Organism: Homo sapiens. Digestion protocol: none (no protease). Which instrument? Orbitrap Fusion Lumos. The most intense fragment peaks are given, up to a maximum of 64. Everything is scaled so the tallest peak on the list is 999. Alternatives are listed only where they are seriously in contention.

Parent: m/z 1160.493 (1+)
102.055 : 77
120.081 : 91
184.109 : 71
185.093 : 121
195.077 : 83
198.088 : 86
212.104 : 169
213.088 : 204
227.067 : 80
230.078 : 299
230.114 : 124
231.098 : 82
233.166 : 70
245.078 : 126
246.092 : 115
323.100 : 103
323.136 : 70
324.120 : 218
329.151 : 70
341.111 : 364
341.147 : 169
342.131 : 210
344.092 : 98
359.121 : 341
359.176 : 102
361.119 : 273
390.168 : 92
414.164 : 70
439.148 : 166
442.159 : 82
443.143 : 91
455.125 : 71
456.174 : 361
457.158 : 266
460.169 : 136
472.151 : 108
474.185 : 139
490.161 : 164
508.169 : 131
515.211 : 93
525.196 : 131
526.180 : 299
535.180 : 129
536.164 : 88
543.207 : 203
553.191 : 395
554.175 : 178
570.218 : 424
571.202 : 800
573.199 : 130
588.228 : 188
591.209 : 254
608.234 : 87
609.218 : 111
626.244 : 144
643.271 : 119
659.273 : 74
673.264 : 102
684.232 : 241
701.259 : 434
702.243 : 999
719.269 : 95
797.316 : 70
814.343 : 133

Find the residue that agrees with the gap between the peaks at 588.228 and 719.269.
Here the gap is 131.041, a match for methionine (M) with its residue mass of 131.040.

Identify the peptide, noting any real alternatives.
1) QTEDNMLFY (very high)

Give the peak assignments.
329.151 [y(2)], 230.114 [b(2)], 474.185 [b(4)], 588.228 [b(5)], 719.269 [b(6)], 456.174 [b(4)-H2O], 457.158 [b(4)-NH3], 570.218 [b(5)-H2O], 571.202 [b(5)-NH3], 701.259 [b(6)-H2O], 702.243 [b(6)-NH3], 814.343 [b(7)-H2O], 341.111 [internal-EDN-H2O], 359.121 [internal-EDN], 359.176 [internal-NML], 361.119 [internal-DNM], 460.169 [internal-TEDN], 490.161 [internal-EDNM], 102.055 [imm E], 120.081 [imm F]

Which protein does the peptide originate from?
Regulator of MON1-CCZ1 complex (RMC1, Q96DM3), residues 602 to 610.